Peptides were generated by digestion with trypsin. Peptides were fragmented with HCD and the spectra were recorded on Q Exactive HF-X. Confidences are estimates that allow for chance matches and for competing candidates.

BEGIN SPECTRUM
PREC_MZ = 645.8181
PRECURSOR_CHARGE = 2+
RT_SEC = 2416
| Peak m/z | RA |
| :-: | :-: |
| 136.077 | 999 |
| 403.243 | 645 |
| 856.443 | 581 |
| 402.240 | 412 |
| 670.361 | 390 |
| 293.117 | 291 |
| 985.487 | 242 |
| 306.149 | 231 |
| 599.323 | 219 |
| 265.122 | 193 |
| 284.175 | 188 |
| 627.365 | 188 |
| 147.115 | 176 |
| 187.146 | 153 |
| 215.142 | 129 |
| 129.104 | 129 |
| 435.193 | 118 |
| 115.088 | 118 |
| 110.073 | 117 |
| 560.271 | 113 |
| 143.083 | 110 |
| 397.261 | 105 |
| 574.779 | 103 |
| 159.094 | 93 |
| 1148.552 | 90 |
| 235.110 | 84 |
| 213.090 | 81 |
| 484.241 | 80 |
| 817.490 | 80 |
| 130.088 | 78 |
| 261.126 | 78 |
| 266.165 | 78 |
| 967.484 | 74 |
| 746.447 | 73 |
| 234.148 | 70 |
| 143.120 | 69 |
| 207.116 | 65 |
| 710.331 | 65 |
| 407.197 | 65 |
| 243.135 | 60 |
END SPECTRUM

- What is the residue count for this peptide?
  It has 11 residues.

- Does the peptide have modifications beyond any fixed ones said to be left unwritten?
  None.

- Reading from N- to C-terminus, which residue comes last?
  Lysine, K.

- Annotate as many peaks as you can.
  - y1, 147.115
- y2, 284.175
- y3, 397.261
- y5, 599.323
- y6, 670.361
- y7, 856.443
- y8, 985.487
- y9, 1148.552
- y9(2+), 574.779
- b2, 143.083
- b3, 306.149
- b4, 435.193
- y1-H2O, 129.104
- y1-NH3, 130.088
- y2-H2O, 266.165
- y8-H2O, 967.484
- y8-H2O(2+), 484.241
- a2, 115.088
- a4, 407.197
- internal AY-CO, 207.116
- internal AY, 235.110
- internal YE-CO, 265.122
- internal YE, 293.117
- immonium H, 110.073
- immonium Y, 136.077
- immonium W, 159.094

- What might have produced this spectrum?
  - AAYEWASDLHK (very strong)